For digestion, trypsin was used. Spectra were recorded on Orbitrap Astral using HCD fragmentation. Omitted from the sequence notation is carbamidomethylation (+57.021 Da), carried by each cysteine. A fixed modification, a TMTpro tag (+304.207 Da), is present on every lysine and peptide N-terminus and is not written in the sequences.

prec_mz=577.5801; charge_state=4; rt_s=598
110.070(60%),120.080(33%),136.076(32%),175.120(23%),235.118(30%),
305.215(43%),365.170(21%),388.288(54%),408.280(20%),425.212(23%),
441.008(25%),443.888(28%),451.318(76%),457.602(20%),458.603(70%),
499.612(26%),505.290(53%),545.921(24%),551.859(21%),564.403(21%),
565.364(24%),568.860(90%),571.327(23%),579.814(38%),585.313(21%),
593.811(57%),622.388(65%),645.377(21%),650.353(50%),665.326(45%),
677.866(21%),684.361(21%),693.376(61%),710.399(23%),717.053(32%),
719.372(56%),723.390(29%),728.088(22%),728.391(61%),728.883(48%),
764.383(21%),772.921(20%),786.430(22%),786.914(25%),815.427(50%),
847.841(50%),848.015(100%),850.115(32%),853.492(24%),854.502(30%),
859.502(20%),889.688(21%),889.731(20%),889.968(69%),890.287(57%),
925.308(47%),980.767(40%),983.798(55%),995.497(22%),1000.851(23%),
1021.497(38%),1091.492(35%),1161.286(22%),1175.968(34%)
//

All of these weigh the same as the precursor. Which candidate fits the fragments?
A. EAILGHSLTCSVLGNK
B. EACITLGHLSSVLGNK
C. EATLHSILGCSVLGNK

Option B, EACITLGHLSSVLGNK.

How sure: confident
Fragment matches:
imm H 110.07
tag ion 305.22
int. HLSS 425.21
y1 451.32
b2 505.29
y2 565.36
b8 2+ 593.81
y3 622.39
b9 2+ 650.35
b3 665.33
b11-H2O 2+ 728.39
b12 2+ 786.91